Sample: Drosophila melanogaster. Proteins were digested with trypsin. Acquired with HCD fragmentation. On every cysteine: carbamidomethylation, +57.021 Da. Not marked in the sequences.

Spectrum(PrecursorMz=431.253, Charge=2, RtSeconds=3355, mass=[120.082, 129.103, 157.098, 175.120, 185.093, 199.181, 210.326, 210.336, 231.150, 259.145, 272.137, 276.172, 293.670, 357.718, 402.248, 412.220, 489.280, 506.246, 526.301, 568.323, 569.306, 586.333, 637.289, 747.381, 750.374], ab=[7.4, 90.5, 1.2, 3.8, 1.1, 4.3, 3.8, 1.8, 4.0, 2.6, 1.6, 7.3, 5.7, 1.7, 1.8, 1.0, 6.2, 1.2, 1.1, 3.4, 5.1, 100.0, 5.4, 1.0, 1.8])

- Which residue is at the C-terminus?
  Residue: arginine (R).

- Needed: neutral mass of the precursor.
  First m/z − 1.00728, then × 2: 860.491 Da.

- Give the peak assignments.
  175.120 y1, 402.248 y3, 489.280 y4, 586.333 y5, 293.670 y5++, 357.718 y6++, 276.172 b2, 272.137 y2-NH3, 568.323 y5-H2O, 569.306 y5-NH3, 259.145 b2-NH3, 157.098 int(PS-CO), 185.093 int(PS), 412.220 int(PSLN), 120.082 immonium F

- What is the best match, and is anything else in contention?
  FKPSLNR (0.99)

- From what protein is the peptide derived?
  Pyruvate carboxylase (Pcb, Q0E9E2), residues 492 to 498.

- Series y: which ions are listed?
  y1, y3, y4, y5 and y6.